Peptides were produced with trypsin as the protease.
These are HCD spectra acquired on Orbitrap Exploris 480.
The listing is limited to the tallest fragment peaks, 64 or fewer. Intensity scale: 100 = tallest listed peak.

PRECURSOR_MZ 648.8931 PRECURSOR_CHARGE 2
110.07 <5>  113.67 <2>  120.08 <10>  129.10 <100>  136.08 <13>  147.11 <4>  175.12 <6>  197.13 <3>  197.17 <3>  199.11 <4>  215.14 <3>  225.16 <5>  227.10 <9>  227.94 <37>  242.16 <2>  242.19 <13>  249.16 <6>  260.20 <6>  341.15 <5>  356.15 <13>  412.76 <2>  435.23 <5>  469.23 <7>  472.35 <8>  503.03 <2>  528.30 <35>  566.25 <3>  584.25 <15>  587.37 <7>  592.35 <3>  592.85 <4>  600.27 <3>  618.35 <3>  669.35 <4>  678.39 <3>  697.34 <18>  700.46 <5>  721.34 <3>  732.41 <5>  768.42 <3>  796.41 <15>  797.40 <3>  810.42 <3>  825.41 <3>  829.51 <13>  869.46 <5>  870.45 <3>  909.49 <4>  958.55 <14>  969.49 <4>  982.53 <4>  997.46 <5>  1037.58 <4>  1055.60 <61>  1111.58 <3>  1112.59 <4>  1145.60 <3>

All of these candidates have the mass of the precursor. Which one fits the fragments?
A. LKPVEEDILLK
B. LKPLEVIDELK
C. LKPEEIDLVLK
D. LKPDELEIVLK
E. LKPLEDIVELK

C (LKPEEIDLVLK).

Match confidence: 99%
Peaks accounted for: 129.10 (y1-H2O+), 147.11 (y1+), 225.16 (b2-NH3+), 242.19 (b2+), 260.20 (y2+), 356.15 (internal PEE), 469.23 (internal PEEI), 472.35 (y4+), 528.30 (y9++), 584.25 (internal PEEID), 587.37 (y5+), 592.35 (y10++), 592.85 (y10++ iso1), 697.34 (internal PEEIDL), 700.46 (y6+), 829.51 (y7+), 958.55 (y8+), 1037.58 (b9+), 1055.60 (y9+)